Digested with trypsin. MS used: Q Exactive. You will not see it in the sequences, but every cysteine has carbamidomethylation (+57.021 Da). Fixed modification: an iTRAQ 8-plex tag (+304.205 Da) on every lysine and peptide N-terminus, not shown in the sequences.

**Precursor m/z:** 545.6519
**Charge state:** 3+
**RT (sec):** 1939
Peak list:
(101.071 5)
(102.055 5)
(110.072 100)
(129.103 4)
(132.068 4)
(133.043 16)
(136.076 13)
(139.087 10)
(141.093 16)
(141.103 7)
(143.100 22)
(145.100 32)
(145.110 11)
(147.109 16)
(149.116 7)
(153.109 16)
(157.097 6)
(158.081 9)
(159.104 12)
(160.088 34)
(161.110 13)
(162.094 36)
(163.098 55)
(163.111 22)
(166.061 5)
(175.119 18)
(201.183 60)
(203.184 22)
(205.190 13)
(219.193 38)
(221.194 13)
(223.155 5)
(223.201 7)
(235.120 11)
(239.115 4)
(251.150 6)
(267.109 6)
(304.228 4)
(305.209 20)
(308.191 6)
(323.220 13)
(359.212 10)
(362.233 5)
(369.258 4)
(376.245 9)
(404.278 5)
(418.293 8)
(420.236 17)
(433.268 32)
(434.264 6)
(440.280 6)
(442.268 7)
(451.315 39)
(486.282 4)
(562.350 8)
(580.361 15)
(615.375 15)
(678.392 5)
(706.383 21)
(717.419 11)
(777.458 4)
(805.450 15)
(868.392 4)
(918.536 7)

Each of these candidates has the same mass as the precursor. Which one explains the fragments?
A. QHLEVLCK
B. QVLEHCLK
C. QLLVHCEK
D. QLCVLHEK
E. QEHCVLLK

Select D (QLCVLHEK).

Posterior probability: 99%
Ion assignments: {"101.071": "imm Q", "102.055": "imm E", "110.072": "imm H", "133.043": "imm C(cam)", "305.209": "tag ion", "359.212": "y(3)(2+)", "433.268": "b(1)", "451.315": "y(1)", "562.350": "y(2)-H2O", "580.361": "y(2)", "678.392": "a(3)", "706.383": "b(3)", "717.419": "y(3)", "777.458": "a(4)", "805.450": "b(4)", "918.536": "b(5)"}